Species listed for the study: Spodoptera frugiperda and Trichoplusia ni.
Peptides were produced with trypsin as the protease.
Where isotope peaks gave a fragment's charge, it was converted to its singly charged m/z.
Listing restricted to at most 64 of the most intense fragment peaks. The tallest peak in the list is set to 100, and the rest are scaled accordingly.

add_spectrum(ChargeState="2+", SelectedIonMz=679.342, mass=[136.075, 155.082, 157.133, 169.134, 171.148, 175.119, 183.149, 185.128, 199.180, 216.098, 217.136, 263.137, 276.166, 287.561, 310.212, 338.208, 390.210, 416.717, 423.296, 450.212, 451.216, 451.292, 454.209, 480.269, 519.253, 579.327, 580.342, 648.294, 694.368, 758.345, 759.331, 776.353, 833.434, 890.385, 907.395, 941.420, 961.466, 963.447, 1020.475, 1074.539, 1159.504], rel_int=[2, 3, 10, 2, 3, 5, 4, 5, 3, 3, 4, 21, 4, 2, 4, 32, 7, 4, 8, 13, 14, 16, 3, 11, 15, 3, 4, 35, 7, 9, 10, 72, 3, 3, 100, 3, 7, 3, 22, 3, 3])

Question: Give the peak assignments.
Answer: y1 at 175.119, y2 at 276.166, y3 at 390.210, y4 at 519.253, y5 at 648.294, y6 at 776.353, y7 at 907.395, y8 at 1020.475, b3 at 338.208, b4 at 451.292, y6-H2O at 758.345, y6-NH3 at 759.331, a3 at 310.212, a4 at 423.296, internal-NT at 216.098

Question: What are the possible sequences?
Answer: [-17.0265]-QLLLMQEENTR
Match confidence: confident, 99%

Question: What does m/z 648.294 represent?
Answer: The ion at m/z 648.294 is y5, corresponding to the last 5 residues (EENTR), charge 1+.

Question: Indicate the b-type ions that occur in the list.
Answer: b3 and b4.

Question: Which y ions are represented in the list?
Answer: y1, y2, y3, y4, y5, y6, y7 and y8.

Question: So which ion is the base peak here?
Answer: m/z: 907.395 | Ion: y7 | Description: the last 7 residues (MQEENTR), charge 1+